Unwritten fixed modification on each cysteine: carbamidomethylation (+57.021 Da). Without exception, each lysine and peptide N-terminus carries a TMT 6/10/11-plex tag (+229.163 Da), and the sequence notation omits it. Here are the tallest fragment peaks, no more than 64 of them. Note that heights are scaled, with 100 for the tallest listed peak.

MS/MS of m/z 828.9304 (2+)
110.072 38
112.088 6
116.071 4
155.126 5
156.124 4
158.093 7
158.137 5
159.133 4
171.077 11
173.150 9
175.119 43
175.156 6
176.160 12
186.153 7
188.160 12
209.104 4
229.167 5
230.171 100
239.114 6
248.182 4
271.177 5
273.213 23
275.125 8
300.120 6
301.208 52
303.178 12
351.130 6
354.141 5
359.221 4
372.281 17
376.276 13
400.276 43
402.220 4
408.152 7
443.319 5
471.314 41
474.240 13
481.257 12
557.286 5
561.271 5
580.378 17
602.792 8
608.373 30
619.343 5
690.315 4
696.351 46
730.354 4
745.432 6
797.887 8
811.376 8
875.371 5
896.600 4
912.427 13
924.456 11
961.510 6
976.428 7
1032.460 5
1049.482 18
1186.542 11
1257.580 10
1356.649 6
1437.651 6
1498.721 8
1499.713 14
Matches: {"AVAHHTDCTFIR": 0.99}
Modified residues: only the fixed ones; Intensity explained: 72%; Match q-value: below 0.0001; Order not fixed by the main ion series: T9-I11
Ion assignments:
ion	m/z
immonium H	110.07
immonium R-NH3	112.09
y1-NH3+	158.09
y1+	175.12
internal AH	209.10
intact tag	230.17
internal HT	239.11
y2-NH3+	271.18
a1+	273.21
internal HH	275.13
b1+	301.21
internal HTD	354.14
a2+	372.28
b2+	400.28
a3+	443.32
b3+	471.31
b7++	481.26
b8++	561.27
a4+	580.38
b9-H2O++	602.79
b4+	608.37
y5+	696.35
b5+	745.43
y6+	811.38
y7+	912.43
b7+	961.51
y8-NH3+	1032.46
y8+	1049.48
y9+	1186.54
y10+	1257.58
y11+	1356.65

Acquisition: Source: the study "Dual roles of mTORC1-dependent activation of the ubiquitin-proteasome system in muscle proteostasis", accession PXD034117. The sample derives from Mus musculus. The sample: material: skeletal muscle. The proteins underwent trypsin digestion. Mass spectrometer used: Q Exactive HF.